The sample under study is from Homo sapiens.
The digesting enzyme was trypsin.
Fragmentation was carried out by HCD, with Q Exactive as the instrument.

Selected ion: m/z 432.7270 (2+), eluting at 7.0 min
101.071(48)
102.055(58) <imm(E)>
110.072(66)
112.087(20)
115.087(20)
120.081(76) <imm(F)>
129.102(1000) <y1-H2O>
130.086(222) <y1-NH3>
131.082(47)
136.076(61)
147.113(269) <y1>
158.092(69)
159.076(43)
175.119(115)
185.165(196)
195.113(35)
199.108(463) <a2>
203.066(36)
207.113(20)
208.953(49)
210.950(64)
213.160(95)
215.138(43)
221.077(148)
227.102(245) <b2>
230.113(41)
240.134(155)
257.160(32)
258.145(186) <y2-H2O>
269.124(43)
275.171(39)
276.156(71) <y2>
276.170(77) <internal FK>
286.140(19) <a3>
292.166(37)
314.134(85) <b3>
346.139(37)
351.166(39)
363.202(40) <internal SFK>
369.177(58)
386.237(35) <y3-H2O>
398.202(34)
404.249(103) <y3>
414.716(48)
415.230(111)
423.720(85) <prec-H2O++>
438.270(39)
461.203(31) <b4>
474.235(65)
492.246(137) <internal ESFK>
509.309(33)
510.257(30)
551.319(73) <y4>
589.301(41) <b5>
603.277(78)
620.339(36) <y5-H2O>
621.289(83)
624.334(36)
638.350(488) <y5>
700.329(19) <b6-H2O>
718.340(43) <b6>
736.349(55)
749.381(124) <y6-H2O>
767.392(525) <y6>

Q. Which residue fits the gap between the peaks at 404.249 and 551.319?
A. Delta = 147.070; match: phenylalanine (F) (residue mass 147.068).

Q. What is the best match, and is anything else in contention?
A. PESFKEK
Estimated probability: 99%

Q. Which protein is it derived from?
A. HIG1 domain family member 2A, mitochondrial (HIGD2A, Q9BW72), residues 32 to 38.

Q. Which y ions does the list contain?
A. y1, y2, y3, y4, y5 and y6.

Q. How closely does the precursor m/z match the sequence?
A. m/z (calc) = 432.7267; error = +0.7 ppm.

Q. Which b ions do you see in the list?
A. b2, b3, b4, b5 and b6.